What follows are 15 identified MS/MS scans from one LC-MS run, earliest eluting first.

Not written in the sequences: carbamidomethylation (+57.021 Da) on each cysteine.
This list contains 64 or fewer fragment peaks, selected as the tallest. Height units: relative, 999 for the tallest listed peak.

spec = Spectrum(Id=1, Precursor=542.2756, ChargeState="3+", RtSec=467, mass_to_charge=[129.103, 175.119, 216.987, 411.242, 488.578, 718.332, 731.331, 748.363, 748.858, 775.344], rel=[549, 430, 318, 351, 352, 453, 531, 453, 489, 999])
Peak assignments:
ion	m/z
y1+	175.119
y7+	718.332
y8+	775.344
y15++	748.363
y15++ 13C	748.858
Peptide: KHRSPGSVGGCATPGR with an M+1 precursor
Chance of being right: 90%
Explained intensity: 57%; Cleavages seen: 4 of 15

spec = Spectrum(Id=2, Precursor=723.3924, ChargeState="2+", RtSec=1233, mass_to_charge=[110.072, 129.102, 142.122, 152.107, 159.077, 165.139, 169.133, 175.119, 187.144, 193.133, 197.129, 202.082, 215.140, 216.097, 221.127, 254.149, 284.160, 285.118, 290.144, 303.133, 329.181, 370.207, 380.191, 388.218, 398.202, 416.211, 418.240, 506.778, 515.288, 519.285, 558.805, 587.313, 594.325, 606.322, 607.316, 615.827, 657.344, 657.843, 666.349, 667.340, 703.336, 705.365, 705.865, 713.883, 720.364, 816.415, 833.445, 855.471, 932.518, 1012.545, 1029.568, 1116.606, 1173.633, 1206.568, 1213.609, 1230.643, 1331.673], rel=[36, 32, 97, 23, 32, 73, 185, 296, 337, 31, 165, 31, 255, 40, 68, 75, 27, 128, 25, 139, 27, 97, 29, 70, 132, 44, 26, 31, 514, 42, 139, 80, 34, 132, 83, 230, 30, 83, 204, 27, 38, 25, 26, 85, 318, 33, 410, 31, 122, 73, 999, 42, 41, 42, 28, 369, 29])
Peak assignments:
ion	m/z
y1+	175.119
y2+	290.144
y3+	418.240
y4+	519.285
y5+	606.322
y6+	720.364
y7+	833.445
y8+	932.518
y9+	1029.568
y9++	515.288
y10+	1116.606
y10++	558.805
y11+	1173.633
y11++	587.313
y12+	1230.643
y12++	615.827
y13+	1331.673
y13++	666.349
b2+	215.140
b4+	329.181
b5+	416.211
y6-NH3+	703.336
y7-NH3+	816.415
y9-NH3+	1012.545
y9-NH3++	506.778
y12-NH3+	1213.609
y12-NH3++	607.316
y13-H2O++	657.344
y13-NH3++	657.843
b2-H2O+	197.129
b3-H2O+	254.149
b5-H2O+	398.202
b7-H2O+	594.325
a2+	187.144
a5+	388.218
precursor-H2O++	713.883
internal TG	159.077
internal NS	202.082
internal TGG	216.097
internal SPV	284.160
internal NST-H2O	285.118
internal NST	303.133
Peptide: LTGGSPVLNSTKDR with an M+1 precursor
Chance of being right: 99%
Explained intensity: 88%; Cleavages seen: 13 of 13

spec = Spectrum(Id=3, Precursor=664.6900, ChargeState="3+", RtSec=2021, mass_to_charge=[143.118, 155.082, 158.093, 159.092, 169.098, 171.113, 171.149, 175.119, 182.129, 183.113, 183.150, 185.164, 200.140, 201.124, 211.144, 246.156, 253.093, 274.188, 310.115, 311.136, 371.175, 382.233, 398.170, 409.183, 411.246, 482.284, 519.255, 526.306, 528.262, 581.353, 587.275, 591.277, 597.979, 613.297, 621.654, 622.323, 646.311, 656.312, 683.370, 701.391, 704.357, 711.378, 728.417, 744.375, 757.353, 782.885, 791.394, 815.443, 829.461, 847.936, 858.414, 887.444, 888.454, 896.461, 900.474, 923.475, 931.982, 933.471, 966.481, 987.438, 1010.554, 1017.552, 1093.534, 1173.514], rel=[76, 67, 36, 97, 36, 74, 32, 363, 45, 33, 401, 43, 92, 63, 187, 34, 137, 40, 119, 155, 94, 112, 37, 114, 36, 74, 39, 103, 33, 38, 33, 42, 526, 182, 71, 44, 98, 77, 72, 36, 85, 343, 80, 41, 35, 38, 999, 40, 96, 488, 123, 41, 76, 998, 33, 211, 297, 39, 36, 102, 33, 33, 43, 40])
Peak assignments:
ion	m/z
y1+	175.119
y2+	246.156
y6++	382.233
y13++	711.378
y14++	791.394
y15++	847.936
y16++	896.461
y16+++	597.979
y17++	931.982
y17+++	621.654
b2+	200.140
y1-NH3+	158.093
y14-NH3++	782.885
b2-H2O+	182.129
b2-NH3+	183.113
b9-H2O+	923.475
internal AP	169.098
internal PL-CO	183.150
internal SI	201.124
internal PL	211.144
internal PLC	371.175
Peptide: KAPLCGNSIATDRTFLAR with an M+1 precursor
Chance of being right: 90%
Explained intensity: 66%; Cleavages seen: 8 of 17

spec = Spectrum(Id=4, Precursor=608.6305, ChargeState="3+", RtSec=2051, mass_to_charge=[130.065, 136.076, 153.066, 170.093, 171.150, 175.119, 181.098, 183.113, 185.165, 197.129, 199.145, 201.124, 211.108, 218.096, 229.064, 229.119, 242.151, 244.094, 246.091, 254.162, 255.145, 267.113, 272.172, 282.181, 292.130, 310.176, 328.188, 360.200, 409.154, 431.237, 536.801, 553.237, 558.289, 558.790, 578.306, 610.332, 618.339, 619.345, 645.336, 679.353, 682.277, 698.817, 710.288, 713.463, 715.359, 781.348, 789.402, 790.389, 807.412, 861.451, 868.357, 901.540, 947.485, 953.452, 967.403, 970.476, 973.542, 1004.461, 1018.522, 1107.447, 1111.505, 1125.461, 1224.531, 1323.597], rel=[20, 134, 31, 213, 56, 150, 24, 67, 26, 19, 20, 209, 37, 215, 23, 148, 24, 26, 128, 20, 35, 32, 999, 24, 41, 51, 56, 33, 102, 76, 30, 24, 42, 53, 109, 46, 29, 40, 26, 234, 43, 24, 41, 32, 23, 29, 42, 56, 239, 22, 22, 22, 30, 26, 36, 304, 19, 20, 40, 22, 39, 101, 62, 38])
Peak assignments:
ion	m/z
y1+	175.119
y2+	272.172
y6+	715.359
y13++	698.817
b2+	229.119
b3+	328.188
y2-H2O+	254.162
y2-NH3+	255.145
b2-H2O+	211.108
b3-H2O+	310.176
a2+	201.124
Peptide: EVVVGTGAEHEWAADPR with an M+1 precursor
Chance of being right: 90%
Explained intensity: 35%; Cleavages seen: 6 of 16

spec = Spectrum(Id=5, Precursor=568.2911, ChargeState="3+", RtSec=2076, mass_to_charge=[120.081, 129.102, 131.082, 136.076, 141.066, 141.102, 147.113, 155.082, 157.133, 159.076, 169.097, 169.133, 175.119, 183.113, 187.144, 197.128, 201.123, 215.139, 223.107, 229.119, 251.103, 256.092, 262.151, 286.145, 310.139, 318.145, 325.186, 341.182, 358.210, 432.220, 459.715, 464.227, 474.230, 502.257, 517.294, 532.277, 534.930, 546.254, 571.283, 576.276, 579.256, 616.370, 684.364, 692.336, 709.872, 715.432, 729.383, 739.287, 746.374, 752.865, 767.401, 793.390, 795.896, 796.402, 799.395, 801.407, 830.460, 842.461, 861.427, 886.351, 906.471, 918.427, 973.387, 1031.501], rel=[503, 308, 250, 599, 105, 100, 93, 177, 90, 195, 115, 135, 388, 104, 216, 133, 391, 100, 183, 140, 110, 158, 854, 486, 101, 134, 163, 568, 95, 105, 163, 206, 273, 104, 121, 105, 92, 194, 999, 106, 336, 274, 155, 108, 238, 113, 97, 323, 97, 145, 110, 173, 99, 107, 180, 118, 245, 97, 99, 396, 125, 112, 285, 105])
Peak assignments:
ion	m/z
y1+	175.119
y2+	262.151
y4+	474.230
y5+	571.283
y5++	286.145
y6+	684.364
y7+	799.395
y13++	752.865
b2+	197.128
a2+	169.133
internal PPD	310.139
internal PGY	318.145
internal PGYLD	546.254
Imm-Y	136.076
Peptide: VPGYLDEKDIPPDSR with an M+2 precursor
Chance of being right: 99%
Explained intensity: 35%; Cleavages seen: 7 of 14

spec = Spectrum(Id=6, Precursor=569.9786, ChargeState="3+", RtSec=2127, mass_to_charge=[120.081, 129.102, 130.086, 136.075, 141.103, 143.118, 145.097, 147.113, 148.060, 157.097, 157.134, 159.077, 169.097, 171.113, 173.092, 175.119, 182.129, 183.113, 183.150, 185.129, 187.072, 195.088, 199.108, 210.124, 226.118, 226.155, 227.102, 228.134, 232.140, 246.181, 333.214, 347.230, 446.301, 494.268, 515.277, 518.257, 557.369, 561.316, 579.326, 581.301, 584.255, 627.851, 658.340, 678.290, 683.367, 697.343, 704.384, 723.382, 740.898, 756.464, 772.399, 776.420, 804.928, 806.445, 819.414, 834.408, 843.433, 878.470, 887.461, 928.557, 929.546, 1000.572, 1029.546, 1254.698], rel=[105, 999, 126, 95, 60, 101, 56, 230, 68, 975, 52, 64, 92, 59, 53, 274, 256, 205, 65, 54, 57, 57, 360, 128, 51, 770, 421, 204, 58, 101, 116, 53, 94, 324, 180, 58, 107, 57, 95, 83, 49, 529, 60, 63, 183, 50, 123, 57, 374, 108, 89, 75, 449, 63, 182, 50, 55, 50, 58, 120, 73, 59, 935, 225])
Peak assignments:
ion	m/z
y1+	147.113
y2+	246.181
y3+	333.214
y4+	446.301
y6+	704.384
y7+	819.414
y9+	1029.546
y9++	515.277
y10++	579.326
y11+	1254.698
y11++	627.851
y13++	740.898
y13+++	494.268
y15++	804.928
b2+	157.097
b3+	228.134
y1-NH3+	130.086
y12-H2O++	683.367
b3-H2O+	210.124
b15-H2O++	772.399
a2+	129.102
internal AP-CO	141.103
internal AP	169.097
internal PE-CO	199.108
internal GAP	226.118
internal PK	226.155
internal PE	227.102
internal PIDEE	584.255
internal PIDEEL	697.343
Peptide: VGAPEPKPIDEELSVK
Chance of being right: 99%
Explained intensity: 74%; Cleavages seen: 12 of 15

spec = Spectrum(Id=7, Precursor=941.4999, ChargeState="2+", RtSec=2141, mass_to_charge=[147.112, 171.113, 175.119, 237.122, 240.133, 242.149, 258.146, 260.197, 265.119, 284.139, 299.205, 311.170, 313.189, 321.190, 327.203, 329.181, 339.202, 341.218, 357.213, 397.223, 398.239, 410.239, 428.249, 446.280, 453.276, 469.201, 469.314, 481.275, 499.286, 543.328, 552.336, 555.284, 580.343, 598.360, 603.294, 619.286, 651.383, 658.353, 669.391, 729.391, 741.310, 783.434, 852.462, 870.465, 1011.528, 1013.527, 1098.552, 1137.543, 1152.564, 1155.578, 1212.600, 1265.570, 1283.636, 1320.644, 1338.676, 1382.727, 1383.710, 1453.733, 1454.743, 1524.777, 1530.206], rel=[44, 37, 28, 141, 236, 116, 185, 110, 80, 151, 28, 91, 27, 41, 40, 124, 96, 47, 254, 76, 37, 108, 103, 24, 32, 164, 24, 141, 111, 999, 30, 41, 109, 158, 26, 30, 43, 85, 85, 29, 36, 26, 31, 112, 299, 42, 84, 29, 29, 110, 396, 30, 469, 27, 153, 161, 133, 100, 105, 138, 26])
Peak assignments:
ion	m/z
y1+	147.112
y2+	260.197
y3+	446.280
y4+	543.328
y5+	658.353
y6+	729.391
y9+	1011.528
y10+	1098.552
y11+	1155.578
y12+	1212.600
y13+	1283.636
y15+	1453.733
y16+	1524.777
b2+	258.146
b3+	357.213
b4+	428.249
b5+	499.286
b6+	598.360
b7+	669.391
b9+	783.434
b10+	870.465
b15+	1338.676
b2-H2O+	240.133
b3-H2O+	339.202
b4-H2O+	410.239
b5-H2O+	481.275
b6-H2O+	580.343
b7-H2O+	651.383
b10-H2O+	852.462
b15-H2O+	1320.644
internal VA	171.113
internal VAA	242.149
internal PW	284.139
internal KVA	299.205
internal AAVA	313.189
internal VAAV	341.218
internal PWI	397.223
internal PGQAD	469.201
y15+ 13C	1454.743
Peptide: EKVAAVAGGSPGQADPWIK with an M+1 precursor
Chance of being right: 99%
Explained intensity: 82%; Cleavages seen: 15 of 18

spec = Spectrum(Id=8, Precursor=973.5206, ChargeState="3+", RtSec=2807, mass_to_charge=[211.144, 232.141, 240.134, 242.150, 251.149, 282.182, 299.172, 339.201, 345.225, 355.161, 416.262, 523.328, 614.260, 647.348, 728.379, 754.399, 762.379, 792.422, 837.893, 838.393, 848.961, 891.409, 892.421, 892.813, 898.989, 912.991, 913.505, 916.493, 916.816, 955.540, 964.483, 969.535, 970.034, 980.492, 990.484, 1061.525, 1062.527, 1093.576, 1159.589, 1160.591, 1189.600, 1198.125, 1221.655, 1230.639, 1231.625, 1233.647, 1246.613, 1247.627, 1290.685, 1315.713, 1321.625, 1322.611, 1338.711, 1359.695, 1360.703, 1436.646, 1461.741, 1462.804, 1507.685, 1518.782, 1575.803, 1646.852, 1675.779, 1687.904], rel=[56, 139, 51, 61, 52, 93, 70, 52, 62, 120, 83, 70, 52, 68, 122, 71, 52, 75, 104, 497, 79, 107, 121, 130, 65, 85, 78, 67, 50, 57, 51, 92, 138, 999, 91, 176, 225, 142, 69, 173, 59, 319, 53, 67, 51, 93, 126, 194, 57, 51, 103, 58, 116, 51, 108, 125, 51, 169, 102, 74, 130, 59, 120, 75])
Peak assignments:
ion	m/z
y8+	754.399
y10+	980.492
y11+	1093.576
y12+	1230.639
y14++	728.379
y22++	1198.125
y23++	1233.647
y25++	1338.711
y25+++	892.813
b3+	242.150
b4+	339.201
b6+	523.328
b14+	1462.804
b16+	1687.904
b17++	912.991
b18++	969.535
y22-NH3++	1189.600
internal LAP	282.182
internal GLAG	299.172
b18++ 13C	970.034
Peptide: GLAPLAPIEREPAFPQHLPEGLAGHGSR with an M+1 precursor
Chance of being right: 90%
Explained intensity: 41%; Cleavages seen: 9 of 27

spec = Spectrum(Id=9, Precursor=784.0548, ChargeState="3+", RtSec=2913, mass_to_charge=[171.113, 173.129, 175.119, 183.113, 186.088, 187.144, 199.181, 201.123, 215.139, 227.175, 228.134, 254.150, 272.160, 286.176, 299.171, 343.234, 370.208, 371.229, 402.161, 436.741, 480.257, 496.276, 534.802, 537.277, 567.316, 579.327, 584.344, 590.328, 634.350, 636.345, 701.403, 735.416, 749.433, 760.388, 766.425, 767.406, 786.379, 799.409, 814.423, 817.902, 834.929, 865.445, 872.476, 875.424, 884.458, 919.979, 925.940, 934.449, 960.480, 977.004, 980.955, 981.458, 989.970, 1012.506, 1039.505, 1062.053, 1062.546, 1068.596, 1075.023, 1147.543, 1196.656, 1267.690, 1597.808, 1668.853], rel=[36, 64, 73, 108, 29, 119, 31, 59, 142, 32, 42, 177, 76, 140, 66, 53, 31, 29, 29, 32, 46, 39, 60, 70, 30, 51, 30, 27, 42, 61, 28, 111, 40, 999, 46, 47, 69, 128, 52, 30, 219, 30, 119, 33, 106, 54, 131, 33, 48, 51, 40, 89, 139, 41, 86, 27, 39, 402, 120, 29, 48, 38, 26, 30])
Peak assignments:
ion	m/z
y1+	175.119
y4+	480.257
y5+	537.277
y6+	636.345
y7+	749.433
y13++	760.388
y14++	817.902
y15++	875.424
y16++	925.940
y17++	989.970
y18++	1039.505
y19++	1075.023
b2+	201.123
b3+	272.160
b4+	371.229
y17-H2O++	980.955
y17-NH3++	981.458
b2-H2O+	183.113
b3-H2O+	254.150
a2+	173.129
a4+	343.234
internal AV	171.113
internal VQ	228.134
internal AVQ	299.171
Peptide: VTAVQTDDPRCEEVLVGAFSR with an M+1 precursor
Chance of being right: 99%
Explained intensity: 50%; Cleavages seen: 12 of 20

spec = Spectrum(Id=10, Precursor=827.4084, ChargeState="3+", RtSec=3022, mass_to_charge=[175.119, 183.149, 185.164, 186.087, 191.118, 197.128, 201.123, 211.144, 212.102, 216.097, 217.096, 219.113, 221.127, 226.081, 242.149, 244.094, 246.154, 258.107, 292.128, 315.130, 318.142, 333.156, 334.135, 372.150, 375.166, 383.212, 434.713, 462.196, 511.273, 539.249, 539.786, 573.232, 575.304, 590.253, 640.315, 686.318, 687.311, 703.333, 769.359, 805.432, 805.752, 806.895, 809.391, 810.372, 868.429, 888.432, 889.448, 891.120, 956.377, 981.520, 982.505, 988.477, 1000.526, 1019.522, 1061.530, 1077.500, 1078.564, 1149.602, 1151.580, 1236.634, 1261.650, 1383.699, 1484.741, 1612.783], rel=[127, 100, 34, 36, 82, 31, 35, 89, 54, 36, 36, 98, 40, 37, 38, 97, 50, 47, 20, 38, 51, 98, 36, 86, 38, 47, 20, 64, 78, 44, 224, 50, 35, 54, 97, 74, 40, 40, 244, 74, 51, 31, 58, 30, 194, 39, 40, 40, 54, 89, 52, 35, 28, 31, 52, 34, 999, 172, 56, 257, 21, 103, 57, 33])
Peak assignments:
ion	m/z
y1+	175.119
y2+	246.154
y3+	383.212
y4+	511.273
y5+	640.315
y6+	769.359
y7+	868.429
y7++	434.713
y8+	981.520
y9+	1078.564
y9++	539.786
y10+	1149.602
y10++	575.304
y11+	1236.634
y12+	1383.699
y13+	1484.741
y15+	1612.783
y15++	806.895
y16++	888.432
b2+	219.113
b3+	333.156
b4+	462.196
b5+	590.253
b6+	703.333
y9-NH3+	1061.530
b5-NH3+	573.232
b6-NH3+	686.318
b10-H2O+	1077.500
a2+	191.118
internal PL-CO	183.149
internal AN	186.087
internal PL	211.144
internal NE-CO	216.097
internal NE-H2O	226.081
internal QL	242.149
internal NE	244.094
internal EQ	258.107
internal YGA	292.128
internal ANE	315.130
internal NEQ	372.150
Peptide: FANEQLYGATFSAPLVEEQHAR with an M+2 precursor
Chance of being right: 99%
Explained intensity: 80%; Cleavages seen: 19 of 21

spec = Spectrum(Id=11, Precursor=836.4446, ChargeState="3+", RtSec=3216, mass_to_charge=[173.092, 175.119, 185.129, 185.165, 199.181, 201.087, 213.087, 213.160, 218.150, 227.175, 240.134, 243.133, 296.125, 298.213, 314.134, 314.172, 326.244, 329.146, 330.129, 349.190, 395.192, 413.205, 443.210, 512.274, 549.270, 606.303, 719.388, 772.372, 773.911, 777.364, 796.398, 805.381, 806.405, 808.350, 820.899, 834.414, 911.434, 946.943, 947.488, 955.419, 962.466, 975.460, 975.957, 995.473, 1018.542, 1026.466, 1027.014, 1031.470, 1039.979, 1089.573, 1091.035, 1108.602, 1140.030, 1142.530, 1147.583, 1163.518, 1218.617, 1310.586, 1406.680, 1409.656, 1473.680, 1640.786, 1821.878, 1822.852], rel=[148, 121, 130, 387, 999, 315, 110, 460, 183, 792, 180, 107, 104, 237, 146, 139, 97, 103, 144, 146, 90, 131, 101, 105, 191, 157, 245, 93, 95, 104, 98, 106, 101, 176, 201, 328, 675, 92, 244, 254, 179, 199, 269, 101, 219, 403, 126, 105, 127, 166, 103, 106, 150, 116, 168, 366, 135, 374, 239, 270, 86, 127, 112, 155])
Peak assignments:
ion	m/z
y1+	175.119
y5+	606.303
y6+	719.388
y7+	834.414
y9+	1018.542
y10+	1089.573
y11+	1218.617
y13+	1406.680
y14++	772.372
y15+	1640.786
y15++	820.899
y17++	962.466
y19++	1091.035
y20++	1147.583
b2+	213.160
b3+	326.244
a2+	185.165
Peptide: VLIEKPWPHGMEAAIDITLCGR with an M+1 precursor
Chance of being right: 90%
Explained intensity: 26%; Cleavages seen: 13 of 21

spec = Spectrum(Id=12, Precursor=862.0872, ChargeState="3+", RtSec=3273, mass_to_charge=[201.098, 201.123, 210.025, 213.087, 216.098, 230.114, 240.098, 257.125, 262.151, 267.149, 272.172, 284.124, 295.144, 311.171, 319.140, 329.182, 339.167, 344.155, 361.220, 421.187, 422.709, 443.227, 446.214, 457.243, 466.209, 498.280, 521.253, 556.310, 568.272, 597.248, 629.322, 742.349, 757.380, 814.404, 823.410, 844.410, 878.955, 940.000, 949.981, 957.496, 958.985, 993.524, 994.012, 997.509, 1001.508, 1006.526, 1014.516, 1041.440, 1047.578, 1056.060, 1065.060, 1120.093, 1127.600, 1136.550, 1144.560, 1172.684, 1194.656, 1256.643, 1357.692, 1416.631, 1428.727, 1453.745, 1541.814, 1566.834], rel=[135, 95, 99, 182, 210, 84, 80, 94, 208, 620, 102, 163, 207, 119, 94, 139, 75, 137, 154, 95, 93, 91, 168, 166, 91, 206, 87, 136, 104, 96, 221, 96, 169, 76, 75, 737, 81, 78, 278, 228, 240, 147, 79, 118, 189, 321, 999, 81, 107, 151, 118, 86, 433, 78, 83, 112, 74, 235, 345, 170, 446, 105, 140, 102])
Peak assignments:
ion	m/z
y2+	262.151
y3+	361.220
y4+	498.280
y5+	629.322
y6+	757.380
y7+	844.410
y7++	422.709
y8+	957.496
y9+	1014.516
y10+	1127.600
y11+	1256.643
y12+	1357.692
y13+	1428.727
y14+	1541.814
y16++	878.955
y21++	1144.560
b2+	295.144
b4+	466.209
b5+	597.248
b9+	1041.440
a2+	267.149
internal IS	201.123
internal QS	216.098
internal TQ	230.114
internal SQI-H2O	311.171
internal FGN	319.140
internal SQI	329.182
internal QSQ	344.155
internal QSQI	457.243
Peptide: FFGNMTQSQIATELGISQMHVSR with an M+2 precursor
Chance of being right: 98%
Explained intensity: 61%; Cleavages seen: 17 of 22

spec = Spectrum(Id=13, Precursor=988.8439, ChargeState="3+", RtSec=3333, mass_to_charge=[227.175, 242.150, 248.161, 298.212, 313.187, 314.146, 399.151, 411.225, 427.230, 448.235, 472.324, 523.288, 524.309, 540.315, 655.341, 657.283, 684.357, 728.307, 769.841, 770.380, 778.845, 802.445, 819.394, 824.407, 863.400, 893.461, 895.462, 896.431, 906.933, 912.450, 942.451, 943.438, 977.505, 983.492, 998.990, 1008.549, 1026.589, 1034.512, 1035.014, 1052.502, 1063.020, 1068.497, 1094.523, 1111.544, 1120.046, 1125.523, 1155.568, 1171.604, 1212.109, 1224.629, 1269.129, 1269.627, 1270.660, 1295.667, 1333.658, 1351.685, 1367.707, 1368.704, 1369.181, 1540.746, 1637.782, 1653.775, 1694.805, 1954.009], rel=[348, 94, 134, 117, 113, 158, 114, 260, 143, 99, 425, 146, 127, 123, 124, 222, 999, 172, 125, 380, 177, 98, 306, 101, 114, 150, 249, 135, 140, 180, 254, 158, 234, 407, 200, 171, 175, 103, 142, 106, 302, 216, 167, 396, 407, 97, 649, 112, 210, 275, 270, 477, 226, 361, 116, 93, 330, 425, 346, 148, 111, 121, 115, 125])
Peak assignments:
ion	m/z
y4+	472.324
y8+	1026.589
y10+	1270.660
y11+	1367.707
y11++	684.357
y13++	770.380
y16++	906.933
y17++	942.451
y18++	998.990
y19++	1034.512
y20++	1063.020
y21++	1120.046
y22++	1155.568
y23++	1212.109
y24++	1269.129
b2+	227.175
b3+	298.212
b5+	540.315
y7-NH3++	427.230
y14-NH3+	1637.782
y14-NH3++	819.394
y21-NH3++	1111.544
b5-NH3+	523.288
internal GAL	242.150
internal IAQ	313.187
internal AQN	314.146
internal GDPE	399.151
y19++ 13C	1035.014
y24++ 13C	1269.627
y11+ 13C	1368.704
Peptide: IIAQNLANGALATGDGDPEDRWPDLLAR with an M+2 precursor
Chance of being right: 98%
Explained intensity: 59%; Cleavages seen: 16 of 27

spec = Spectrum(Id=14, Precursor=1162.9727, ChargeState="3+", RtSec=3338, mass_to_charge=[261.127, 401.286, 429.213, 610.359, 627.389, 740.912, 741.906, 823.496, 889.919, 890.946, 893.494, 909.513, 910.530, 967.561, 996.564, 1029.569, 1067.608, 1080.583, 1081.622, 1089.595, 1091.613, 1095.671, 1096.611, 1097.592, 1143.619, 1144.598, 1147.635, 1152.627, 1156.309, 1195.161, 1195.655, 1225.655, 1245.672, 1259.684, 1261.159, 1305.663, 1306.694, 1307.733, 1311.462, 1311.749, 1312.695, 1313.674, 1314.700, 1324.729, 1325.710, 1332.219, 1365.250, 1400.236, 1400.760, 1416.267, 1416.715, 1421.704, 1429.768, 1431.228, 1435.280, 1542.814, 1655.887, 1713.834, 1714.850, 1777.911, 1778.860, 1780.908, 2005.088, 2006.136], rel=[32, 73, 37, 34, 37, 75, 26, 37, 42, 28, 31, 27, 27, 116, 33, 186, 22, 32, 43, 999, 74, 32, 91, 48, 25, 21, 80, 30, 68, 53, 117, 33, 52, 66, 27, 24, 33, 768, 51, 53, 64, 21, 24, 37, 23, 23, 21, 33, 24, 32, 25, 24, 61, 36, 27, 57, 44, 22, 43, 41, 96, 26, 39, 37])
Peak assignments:
ion	m/z
y3+	401.286
y5+	627.389
y7+	823.496
y8+	910.530
y9+	967.561
y10+	1096.611
y11+	1225.655
y12+	1324.729
y13++	740.912
y20++	1089.595
y22++	1195.655
b10+	996.564
b11+	1095.671
b13+	1307.733
b20+	2005.088
b23++	1195.161
b24++	1259.684
b28++	1429.768
b30++	1542.814
b32++	1655.887
y5-NH3+	610.359
y8-NH3+	893.494
y12-H2O+	1306.694
y20-H2O++	1080.583
y24-NH3++	1314.700
y27-NH3++	1435.280
precursor-H2O+++	1156.309
Peptide: VLADTVAAVRVPDPAVTVTERVEEGSPVPELLR with an M+2 precursor
Chance of being right: 90%
Explained intensity: 67%; Cleavages seen: 13 of 32

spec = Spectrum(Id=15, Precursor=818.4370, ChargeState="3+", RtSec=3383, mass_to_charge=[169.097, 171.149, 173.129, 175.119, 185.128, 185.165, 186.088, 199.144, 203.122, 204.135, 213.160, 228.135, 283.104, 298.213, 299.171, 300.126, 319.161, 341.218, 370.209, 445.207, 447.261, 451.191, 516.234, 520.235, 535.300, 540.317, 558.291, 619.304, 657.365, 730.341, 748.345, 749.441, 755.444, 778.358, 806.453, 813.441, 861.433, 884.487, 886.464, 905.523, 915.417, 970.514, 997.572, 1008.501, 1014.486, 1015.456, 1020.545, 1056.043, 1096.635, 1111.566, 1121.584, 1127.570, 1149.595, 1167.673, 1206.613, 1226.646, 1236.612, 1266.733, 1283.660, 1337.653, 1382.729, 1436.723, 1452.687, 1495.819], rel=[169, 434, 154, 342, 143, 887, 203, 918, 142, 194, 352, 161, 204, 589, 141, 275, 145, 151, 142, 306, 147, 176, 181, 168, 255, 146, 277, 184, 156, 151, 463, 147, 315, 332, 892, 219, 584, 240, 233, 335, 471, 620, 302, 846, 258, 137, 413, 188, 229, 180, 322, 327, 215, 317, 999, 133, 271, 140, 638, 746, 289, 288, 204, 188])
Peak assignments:
ion	m/z
y2+	204.135
y3+	319.161
y4+	447.261
y7+	778.358
y8+	915.417
y9+	1014.486
y10+	1127.570
y11+	1226.646
y12+	1283.660
y13+	1382.729
y14+	1495.819
y16++	886.464
y18++	970.514
y20++	1056.043
b2+	213.160
b3+	341.218
y21-NH3++	1111.566
a2+	185.165
internal PAFE	445.207
internal PAFEL	558.291
internal PAFELV	657.365
Peptide: LVQGNPAFELVGVLVHSEDKDGK with an M+2 precursor
Chance of being right: 99%
Explained intensity: 32%; Cleavages seen: 15 of 22

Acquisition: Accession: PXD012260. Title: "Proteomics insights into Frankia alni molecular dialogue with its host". Organism of origin: Frankia alni ACN14a. Proteomic profiling of the nitrogen-fixing actinobacterium Frankia alni ACN14a to define proteins involved in its molecular dialogue with its actinorhizal plant host. Digestion of the proteins employed trypsin. Mass spectrometer: Q Exactive.